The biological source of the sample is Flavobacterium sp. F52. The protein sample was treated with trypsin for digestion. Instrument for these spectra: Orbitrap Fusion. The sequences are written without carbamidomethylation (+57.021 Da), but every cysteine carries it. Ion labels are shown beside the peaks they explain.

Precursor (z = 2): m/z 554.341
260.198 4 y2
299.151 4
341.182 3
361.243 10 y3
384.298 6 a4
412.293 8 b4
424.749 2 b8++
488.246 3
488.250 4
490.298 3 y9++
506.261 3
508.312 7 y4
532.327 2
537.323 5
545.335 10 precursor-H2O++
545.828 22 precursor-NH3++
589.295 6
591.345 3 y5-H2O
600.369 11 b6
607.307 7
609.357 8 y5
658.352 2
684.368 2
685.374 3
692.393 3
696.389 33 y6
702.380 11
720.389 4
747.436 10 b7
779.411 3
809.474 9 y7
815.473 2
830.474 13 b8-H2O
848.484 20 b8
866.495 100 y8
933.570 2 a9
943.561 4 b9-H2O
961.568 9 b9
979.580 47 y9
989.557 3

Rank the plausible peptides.
KLGLSTFTLK, probability 99%